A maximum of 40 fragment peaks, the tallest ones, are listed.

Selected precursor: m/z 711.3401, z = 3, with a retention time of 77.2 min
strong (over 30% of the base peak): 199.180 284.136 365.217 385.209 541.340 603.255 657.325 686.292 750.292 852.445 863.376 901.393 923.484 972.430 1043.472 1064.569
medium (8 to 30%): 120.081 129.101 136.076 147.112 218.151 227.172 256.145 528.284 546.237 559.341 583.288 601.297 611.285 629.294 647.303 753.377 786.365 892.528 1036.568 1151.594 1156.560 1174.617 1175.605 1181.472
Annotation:
* 147.112 = y1 +K
* 218.151 = y2 +A
* 365.217 = y3 +F
* 528.284 = y4 +Y
* 657.325 = y5 +E
* 786.365 = y6 +E
* 901.393 = y7 +D
* 972.430 = y8 +A
* 1043.472 = y9 +A
* 1156.560 = y10 +L
* 227.172 = b2 +LL
* 129.101 = y1-H2O
* 199.180 = a2
* 546.237 = int. PWFD
* 603.255 = int. PWFDG
* 750.292 = int. PWFDGM(ox)
* 120.081 = imm F
* 136.076 = imm Y
Interpretation: LLPWFDGM(ox)LAADEEYFAK - 0.99
Molecular formula: C101H142N20O29S
Monoisotopic mass: 2130.9972 Da
Explained intensity: 54%
Cleavages seen: 11 of 17
Stretches of unproven order: P3-M8
Another precursor seems to contribute: LGVDIAVDSTGVFK, charge 2, m/z 710.89; its peaks: b4 385.209, y7 753.377, y8 852.445, y9 923.484, y10 1036.568, y11 1151.594

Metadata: Proteolytic enzyme: trypsin.